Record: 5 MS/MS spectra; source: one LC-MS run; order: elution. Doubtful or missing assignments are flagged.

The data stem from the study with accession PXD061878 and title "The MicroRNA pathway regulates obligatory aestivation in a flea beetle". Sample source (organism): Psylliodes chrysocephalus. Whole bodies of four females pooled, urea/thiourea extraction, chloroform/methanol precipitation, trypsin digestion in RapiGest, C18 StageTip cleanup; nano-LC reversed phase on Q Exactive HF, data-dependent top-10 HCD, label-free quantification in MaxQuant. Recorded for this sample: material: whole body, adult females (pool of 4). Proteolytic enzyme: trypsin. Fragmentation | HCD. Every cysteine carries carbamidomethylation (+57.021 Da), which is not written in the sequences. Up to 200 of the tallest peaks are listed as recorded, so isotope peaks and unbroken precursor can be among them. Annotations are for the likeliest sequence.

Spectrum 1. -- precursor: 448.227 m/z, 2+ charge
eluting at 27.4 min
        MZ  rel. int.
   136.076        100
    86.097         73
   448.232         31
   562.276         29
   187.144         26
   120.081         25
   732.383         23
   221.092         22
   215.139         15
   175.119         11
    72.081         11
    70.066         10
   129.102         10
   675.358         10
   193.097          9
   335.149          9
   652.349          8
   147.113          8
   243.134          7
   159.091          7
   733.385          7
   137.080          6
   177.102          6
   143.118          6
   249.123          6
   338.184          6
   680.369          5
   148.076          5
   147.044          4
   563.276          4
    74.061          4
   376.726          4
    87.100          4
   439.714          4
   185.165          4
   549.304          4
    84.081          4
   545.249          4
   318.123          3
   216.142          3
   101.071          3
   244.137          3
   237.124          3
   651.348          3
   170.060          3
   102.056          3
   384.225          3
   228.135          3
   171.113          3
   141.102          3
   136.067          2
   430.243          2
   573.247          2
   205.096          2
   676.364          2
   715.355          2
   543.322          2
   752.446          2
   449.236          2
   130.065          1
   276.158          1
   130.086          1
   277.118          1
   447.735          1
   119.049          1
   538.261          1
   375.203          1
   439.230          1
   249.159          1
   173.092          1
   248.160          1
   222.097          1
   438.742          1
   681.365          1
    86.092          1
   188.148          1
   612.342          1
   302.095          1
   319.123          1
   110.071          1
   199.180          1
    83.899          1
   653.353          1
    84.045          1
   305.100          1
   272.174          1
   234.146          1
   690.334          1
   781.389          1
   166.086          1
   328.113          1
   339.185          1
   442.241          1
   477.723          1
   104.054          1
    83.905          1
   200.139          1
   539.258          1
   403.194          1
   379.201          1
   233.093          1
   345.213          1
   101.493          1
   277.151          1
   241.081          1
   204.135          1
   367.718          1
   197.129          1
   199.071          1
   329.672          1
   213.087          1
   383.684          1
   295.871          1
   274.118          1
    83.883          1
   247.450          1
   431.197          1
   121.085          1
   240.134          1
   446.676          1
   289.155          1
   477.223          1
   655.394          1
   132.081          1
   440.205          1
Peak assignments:
mz,ion
175.119,y1+ +R
562.276,y4+ +QCV
675.358,y5+ +L
338.184,y5++
732.383,y6+ +G
221.092,b2+ +YG
545.249,y4-NH3+
329.672,y5-NH3++
715.355,y6-NH3+
193.097,a2+
439.714,parent-NH3++
143.118,int. GL-CO
171.113,int. GL
72.081,Imm-V
84.045,Imm-Q-NH3
86.097,Imm-L/I
101.071,Imm-Q
136.076,Imm-Y
87.100,Imm-L/I M+1
137.080,Imm-Y M+1
222.097,b2+ M+1
563.276,y4+ M+1
676.364,y5+ M+1
733.385,y6+ M+1
First choice: YGLQCVR
Conf.: 0.30

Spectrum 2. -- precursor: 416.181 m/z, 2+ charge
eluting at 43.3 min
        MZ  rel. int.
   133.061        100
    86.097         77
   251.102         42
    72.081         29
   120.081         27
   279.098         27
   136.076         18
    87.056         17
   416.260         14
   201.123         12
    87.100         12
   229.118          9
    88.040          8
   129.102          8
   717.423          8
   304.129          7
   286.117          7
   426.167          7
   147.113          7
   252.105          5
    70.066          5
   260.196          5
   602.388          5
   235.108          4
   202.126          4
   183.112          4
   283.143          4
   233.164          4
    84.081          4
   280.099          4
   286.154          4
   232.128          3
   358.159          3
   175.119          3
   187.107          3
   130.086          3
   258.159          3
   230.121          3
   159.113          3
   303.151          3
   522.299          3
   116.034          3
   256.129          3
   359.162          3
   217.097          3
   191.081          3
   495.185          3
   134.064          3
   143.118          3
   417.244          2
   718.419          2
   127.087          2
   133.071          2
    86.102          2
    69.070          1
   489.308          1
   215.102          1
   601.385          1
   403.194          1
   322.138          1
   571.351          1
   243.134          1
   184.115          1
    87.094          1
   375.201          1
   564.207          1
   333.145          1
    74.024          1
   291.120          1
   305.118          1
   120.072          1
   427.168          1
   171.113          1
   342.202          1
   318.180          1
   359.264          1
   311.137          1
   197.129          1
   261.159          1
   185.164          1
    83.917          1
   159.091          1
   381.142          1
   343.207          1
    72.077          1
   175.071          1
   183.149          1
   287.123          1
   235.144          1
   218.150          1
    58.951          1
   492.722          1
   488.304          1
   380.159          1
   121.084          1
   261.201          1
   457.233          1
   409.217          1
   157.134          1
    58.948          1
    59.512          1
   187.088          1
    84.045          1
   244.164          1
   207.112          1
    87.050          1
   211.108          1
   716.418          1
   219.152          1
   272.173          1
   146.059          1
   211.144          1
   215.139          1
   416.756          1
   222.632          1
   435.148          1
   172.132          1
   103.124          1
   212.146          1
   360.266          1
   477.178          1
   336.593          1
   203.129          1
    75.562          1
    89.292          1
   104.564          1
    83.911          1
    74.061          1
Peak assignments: nothing assigned
First choice: no peptide assigned

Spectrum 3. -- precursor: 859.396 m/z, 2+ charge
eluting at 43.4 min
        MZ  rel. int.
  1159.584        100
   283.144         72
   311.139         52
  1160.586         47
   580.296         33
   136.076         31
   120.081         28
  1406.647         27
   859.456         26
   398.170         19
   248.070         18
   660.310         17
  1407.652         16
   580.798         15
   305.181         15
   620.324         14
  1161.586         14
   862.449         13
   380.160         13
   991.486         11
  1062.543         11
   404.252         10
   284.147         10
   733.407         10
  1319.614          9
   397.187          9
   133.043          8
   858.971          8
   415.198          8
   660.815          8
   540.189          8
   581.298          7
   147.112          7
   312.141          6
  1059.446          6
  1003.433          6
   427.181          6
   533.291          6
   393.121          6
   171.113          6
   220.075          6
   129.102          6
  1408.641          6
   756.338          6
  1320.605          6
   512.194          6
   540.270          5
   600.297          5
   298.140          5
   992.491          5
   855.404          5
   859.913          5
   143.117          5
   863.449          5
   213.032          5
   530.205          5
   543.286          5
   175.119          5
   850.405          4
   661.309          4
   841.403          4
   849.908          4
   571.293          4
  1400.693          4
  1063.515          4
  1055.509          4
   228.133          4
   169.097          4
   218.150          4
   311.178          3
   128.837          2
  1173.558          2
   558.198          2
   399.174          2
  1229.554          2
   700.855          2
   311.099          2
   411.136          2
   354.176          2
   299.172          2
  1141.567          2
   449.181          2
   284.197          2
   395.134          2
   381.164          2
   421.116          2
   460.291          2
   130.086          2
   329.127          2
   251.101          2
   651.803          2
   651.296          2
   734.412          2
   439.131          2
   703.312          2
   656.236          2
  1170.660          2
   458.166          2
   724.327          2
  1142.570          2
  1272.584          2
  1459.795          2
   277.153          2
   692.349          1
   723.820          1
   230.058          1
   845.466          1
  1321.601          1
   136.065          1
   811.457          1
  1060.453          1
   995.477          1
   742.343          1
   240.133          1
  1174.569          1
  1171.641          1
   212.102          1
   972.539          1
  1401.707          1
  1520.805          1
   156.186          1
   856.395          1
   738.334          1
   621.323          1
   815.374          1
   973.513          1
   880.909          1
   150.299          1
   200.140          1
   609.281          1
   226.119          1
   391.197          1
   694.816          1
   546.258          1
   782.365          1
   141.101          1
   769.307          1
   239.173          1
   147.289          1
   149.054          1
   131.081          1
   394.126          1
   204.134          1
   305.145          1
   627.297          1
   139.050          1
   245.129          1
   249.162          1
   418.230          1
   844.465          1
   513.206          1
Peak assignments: nothing assigned
First choice: no reliable match

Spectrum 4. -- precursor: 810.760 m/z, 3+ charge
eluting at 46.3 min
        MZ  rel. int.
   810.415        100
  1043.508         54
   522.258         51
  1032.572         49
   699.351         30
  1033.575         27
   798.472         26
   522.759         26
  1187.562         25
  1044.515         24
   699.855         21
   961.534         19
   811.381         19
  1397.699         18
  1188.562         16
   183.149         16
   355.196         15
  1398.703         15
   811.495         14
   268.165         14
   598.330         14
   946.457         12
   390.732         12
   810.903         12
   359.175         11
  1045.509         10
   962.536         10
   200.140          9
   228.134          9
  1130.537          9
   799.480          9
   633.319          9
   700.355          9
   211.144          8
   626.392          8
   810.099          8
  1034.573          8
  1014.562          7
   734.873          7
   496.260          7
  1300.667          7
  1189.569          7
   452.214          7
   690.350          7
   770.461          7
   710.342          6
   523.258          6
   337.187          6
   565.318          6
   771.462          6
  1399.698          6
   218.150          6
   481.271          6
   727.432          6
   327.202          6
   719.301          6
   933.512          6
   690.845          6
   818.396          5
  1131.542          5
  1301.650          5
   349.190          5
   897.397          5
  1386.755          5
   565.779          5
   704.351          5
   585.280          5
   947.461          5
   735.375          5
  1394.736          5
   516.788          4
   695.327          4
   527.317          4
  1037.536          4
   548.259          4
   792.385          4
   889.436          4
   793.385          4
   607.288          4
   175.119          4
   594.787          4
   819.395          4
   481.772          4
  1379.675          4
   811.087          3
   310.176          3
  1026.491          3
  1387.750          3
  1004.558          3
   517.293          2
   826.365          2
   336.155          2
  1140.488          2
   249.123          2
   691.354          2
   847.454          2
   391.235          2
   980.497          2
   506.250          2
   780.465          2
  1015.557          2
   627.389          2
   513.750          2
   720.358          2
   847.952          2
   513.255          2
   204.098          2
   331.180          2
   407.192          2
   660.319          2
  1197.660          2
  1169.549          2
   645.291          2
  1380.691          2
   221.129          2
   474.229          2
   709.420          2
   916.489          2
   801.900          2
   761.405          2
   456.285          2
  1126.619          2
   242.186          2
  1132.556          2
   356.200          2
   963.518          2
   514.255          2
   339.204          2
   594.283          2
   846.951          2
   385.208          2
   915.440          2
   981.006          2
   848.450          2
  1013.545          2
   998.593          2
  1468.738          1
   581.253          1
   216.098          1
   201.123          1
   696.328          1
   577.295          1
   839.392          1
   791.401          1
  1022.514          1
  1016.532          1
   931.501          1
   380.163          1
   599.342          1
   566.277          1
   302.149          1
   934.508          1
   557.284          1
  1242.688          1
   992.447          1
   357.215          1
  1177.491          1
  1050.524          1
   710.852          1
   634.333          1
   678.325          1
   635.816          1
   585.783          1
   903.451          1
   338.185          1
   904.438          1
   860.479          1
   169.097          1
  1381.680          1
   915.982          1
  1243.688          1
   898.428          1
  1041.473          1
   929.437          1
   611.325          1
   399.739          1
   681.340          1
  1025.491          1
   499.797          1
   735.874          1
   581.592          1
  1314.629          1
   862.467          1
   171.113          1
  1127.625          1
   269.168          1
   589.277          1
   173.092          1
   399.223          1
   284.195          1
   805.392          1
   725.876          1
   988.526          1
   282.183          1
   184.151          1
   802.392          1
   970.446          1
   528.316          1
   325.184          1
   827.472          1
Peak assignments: nothing assigned
First choice: no peptide assigned

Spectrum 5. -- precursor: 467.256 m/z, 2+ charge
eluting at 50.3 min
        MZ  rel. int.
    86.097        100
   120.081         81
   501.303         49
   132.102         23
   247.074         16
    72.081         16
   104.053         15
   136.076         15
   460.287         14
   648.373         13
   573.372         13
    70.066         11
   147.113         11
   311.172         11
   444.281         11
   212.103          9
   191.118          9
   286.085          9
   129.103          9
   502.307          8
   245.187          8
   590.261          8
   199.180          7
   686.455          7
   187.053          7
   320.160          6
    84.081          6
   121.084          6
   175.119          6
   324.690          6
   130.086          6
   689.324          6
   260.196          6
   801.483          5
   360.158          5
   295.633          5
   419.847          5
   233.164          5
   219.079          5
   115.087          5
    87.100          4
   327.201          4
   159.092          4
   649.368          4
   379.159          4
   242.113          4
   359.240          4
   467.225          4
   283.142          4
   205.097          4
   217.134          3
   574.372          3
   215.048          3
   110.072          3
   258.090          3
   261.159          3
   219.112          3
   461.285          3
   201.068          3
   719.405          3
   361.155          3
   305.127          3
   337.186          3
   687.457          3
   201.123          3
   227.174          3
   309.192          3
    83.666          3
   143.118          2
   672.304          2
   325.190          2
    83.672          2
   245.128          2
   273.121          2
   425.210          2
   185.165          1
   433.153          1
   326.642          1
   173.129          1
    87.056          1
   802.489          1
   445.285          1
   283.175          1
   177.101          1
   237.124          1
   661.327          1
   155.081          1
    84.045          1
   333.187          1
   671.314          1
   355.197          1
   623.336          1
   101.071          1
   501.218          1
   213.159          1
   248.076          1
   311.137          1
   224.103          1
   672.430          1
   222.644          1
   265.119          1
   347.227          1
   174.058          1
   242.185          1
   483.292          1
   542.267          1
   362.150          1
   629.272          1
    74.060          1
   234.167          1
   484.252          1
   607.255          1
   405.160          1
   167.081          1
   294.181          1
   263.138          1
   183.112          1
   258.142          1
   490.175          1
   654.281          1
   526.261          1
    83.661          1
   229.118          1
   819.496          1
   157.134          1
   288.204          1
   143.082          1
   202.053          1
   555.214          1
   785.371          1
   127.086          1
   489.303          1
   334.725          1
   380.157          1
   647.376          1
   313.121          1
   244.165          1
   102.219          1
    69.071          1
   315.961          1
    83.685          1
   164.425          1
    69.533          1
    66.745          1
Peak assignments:
mz,ion
132.102,y1+ +I
245.187,y2+ +L
265.119,b2+ +YT
379.159,b3+ +N
590.261,b5+ +PN
689.324,b6+ +V
227.174,y2-H2O+
361.155,b3-H2O+
671.314,b6-H2O+
672.304,b6-NH3+
785.371,b7-NH3+
237.124,a2+
661.327,a6+
311.172,int. PNV
327.201,int. NVL
70.066,Imm-P
72.081,Imm-V
74.060,Imm-T
86.097,Imm-L/I
87.056,Imm-N
136.076,Imm-Y
87.100,Imm-L/I M+1
First choice: YTNPNVLI
Conf.: 0.50
Likely interfering peptide: MDILTAIR/2 at m/z 466.77, with y1+ 175.119, b2+ 247.074, y2+ 288.204, y3+ 359.240, b3+ 360.158, y4+ 460.287, y5+ 573.372, y6+ 686.455, y7+ 801.483